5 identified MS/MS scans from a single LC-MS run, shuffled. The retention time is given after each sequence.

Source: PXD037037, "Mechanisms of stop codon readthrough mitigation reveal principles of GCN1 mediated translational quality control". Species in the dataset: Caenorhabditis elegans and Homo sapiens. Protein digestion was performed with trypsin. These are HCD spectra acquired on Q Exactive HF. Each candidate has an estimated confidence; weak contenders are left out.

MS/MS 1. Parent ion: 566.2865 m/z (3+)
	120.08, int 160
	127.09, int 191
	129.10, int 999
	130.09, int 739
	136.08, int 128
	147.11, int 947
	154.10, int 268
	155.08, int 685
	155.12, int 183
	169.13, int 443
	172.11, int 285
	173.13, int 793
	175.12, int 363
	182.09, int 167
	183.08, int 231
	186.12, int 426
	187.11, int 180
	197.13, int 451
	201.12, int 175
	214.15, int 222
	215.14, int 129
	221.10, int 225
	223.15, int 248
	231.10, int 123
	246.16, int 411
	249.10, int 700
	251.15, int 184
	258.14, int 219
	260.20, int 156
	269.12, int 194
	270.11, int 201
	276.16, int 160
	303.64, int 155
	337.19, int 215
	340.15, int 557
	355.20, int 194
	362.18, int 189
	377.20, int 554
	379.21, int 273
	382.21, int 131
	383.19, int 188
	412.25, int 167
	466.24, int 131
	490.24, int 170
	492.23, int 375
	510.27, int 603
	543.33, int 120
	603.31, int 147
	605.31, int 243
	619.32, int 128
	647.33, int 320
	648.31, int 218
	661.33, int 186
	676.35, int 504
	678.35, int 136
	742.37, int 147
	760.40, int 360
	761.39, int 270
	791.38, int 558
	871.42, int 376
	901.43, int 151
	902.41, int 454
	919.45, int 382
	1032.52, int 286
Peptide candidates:
1) QASIQHIQN(deam)AIDTEK (very strong, 99%)
Ion assignments:
- y1-H2O, 129.10
- y1-NH3, 130.09
- y1, 147.11
- a2, 172.11
- int. SI-CO, 173.13
- b2-H2O, 182.09
- b2-NH3, 183.08
- int. SI, 201.12
- int. HI-CO, 223.15
- int. TE, 231.10
- int. HI, 251.15
- y2-H2O, 258.14
- b3-H2O, 269.12
- b3-NH3, 270.11
- y2, 276.16
- y3, 377.20
- int. IQH, 379.21
- b4-H2O, 382.21
- b4-NH3, 383.19
- int. SIQH, 466.24
- y4, 492.23
- b5-H2O, 510.27
- b11++, 603.31
- y5, 605.31
- b6-H2O, 647.33
- b6-NH3, 648.31
- y6, 676.35
- b7-H2O, 760.40
- b7-NH3, 761.39
- y7, 791.38
- y8-H2O, 901.43
- y8-NH3, 902.41
- y9, 1032.52
Recorded at 39.1 min

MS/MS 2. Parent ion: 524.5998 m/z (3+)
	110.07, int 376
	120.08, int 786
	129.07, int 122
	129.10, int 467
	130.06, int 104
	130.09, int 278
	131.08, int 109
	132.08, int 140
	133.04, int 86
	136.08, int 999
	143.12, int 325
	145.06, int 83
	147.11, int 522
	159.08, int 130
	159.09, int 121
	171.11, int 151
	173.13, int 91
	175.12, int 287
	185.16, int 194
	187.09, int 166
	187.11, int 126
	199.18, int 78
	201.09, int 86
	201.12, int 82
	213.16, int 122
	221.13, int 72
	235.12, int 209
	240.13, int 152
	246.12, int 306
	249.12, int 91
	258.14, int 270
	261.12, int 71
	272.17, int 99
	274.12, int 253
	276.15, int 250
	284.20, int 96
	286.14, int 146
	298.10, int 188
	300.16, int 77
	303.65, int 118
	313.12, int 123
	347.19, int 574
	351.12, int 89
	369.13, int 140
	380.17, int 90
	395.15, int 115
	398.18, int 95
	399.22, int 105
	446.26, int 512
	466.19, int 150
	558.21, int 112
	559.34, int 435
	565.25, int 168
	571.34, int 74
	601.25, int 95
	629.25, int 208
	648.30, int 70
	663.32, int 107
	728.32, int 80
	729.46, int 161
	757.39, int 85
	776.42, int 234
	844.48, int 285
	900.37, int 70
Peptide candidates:
1) YPHC(cam)AVN(deam)GLLVAEK (very strong, 99%)
Ion assignments:
- imm H, 110.07
- y1-H2O, 129.10
- y1-NH3, 130.09
- imm C(cam), 133.04
- imm Y, 136.08
- int. AV-CO, 143.12
- y1, 147.11
- int. AV, 171.11
- int. LV-CO, 185.16
- int. AE, 201.09
- int. LV, 213.16
- int. PH, 235.12
- y2-H2O, 258.14
- b2, 261.12
- y2, 276.15
- int. GLL, 284.20
- int. AVN(deam), 286.14
- int. HC(cam), 298.10
- int. VAE, 300.16
- y3, 347.19
- int. HC(cam)A, 369.13
- b3-H2O, 380.17
- int. PHC(cam), 395.15
- b3, 398.18
- int. N(deam)GLL, 399.22
- y4, 446.26
- int. PHC(cam)A, 466.19
- b4, 558.21
- y5, 559.34
- int. PHC(cam)AV, 565.25
- b5, 629.25
- b6, 728.32
- y7, 729.46
- y8, 844.48
- b8, 900.37
Recorded at 56.4 min

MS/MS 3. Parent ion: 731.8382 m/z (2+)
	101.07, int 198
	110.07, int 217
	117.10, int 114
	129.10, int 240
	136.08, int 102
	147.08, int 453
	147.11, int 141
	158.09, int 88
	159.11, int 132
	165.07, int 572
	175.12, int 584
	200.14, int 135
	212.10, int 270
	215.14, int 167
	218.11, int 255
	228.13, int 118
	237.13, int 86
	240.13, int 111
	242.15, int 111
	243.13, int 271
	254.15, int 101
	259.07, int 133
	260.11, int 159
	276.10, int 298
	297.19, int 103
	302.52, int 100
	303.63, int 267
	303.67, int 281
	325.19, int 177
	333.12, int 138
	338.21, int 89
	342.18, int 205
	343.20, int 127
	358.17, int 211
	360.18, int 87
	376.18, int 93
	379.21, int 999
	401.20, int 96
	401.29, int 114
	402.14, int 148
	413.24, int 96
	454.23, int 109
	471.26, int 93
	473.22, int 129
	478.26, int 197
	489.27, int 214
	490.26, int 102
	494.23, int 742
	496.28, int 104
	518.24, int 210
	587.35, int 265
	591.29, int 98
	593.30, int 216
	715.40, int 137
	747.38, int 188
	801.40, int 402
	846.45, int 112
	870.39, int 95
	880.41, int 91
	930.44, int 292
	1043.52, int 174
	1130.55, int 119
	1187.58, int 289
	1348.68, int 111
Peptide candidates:
1) M(ox)QGSLEAHVN(deam)GFR (very strong, 99%)
Ion assignments:
- imm Q, 101.07
- imm H, 110.07
- y1-NH3, 158.09
- y1, 175.12
- b2-CH4SO, 212.10
- b2-NH3, 259.07
- b2, 276.10
- b3, 333.12
- y3, 379.21
- y7++, 401.20
- b4-H2O, 402.14
- y4, 494.23
- y5, 593.30
- y7, 801.40
- y8, 930.44
- y9, 1043.52
- y10, 1130.55
- y11, 1187.58
Recorded at 39.6 min

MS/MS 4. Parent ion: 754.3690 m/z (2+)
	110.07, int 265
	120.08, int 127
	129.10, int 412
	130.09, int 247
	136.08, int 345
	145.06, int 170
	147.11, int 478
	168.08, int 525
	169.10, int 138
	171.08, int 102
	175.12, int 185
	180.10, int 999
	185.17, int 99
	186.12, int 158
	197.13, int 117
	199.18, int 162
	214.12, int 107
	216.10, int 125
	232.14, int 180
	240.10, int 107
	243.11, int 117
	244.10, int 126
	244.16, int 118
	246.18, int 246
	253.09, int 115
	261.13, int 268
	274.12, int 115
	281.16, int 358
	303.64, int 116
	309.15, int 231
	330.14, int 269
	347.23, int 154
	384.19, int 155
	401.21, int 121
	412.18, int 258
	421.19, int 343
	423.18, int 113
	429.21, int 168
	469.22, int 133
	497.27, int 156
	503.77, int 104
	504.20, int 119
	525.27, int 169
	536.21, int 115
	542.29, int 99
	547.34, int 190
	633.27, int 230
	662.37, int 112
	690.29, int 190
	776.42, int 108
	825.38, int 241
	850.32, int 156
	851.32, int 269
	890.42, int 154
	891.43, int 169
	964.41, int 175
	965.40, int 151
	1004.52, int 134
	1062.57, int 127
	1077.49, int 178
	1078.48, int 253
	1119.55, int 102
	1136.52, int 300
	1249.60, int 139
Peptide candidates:
1) LM(ox)QDLDNN(deam)SITVK (strong, 95%)
Ion assignments:
- y1-H2O, 129.10
- y1-NH3, 130.09
- y1, 147.11
- b2-CH4SO, 197.13
- y2, 246.18
- b2, 261.13
- y3, 347.23
- b4, 504.20
- y5, 547.34
- y6, 662.37
- y7, 776.42
- y8, 891.43
- y9, 1004.52
- y10, 1119.55
Recorded at 50.8 min

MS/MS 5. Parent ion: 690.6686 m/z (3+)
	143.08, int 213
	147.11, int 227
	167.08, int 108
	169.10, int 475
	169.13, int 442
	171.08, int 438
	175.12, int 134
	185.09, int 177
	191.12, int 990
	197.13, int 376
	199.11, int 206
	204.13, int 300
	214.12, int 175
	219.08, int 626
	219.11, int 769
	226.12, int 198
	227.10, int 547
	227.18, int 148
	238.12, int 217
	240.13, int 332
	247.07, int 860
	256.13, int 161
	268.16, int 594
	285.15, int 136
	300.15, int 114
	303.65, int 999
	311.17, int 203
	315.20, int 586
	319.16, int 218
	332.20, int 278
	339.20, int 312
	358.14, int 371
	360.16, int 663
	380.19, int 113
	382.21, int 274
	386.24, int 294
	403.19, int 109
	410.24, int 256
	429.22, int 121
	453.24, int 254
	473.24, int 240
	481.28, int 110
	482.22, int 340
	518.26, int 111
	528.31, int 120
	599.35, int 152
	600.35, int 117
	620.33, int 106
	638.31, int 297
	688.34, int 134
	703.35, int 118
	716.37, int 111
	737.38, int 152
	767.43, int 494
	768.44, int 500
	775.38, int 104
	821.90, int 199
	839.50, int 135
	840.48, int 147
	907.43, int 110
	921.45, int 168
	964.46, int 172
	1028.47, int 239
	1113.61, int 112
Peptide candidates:
1) DMIILPEMVGSM(ox)VGVYN(deam)GK (very strong, 98%)
Ion assignments:
- y1, 147.11
- y2, 204.13
- a2, 219.08
- b2, 247.07
- y3, 319.16
- int. PEM, 358.14
- b3, 360.16
- b4, 473.24
- y4, 482.22
- y6, 638.31
- y7, 737.38
- y10, 1028.47
Recorded at 118.0 min